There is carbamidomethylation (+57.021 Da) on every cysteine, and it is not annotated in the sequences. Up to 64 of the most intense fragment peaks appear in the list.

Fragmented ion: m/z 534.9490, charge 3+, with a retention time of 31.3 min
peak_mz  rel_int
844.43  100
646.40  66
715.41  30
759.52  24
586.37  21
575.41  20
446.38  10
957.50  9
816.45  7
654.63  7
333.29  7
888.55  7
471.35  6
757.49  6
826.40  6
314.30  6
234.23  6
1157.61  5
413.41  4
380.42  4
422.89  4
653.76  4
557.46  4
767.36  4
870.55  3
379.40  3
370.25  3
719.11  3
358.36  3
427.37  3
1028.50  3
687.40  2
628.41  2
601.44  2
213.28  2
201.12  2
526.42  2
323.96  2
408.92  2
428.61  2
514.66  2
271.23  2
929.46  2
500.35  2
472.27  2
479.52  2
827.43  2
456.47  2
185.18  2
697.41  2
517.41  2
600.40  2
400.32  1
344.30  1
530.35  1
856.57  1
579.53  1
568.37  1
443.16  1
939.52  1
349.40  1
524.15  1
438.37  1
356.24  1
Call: NRVTDEEIAEIVSK (prob. 0.98)
Molecular formula: C67H115N19O26
Monoisotopic mass: 1601.8261 Da
Mass error: -0.6 ppm
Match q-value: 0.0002
Measured neutral mass: 1601.825 Da
Stretches of unproven order: N1-R2, S13-K14
Peak identities:
y2	234.23
b2	271.23
y6++	323.96
y3	333.29
b6++	358.36
b3	370.25
y7++	380.42
b7++	422.89
y4	446.38
b4	471.35
b4 M+1	472.27
y5-H2O	557.46
y5	575.41
b5	586.37
y6-H2O	628.41
y6	646.40
a6	687.40
b6	715.41
y7	759.52
b7-H2O	826.40
b7	844.43
y8-H2O	870.55
y8	888.55
b8	957.50
b9	1028.50
b10	1157.61

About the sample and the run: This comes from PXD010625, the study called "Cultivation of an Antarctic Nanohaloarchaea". The sample: run type: fraction series; organism: Candidatus Nanohaloarchaeum antarcticus with Halorubrum lacusprofundi (enrichment co-culture); material: cells (whole cell protein extract); extract: SDS-PAGE gel slice, in-gel trypsin digest; fraction: gel slice 95-175 kDa. For digestion, trypsin was used. For these measurements the instrument was Orbitrap Fusion Lumos. Fragments were measured at unit resolution, so match them within 0.5 m/z.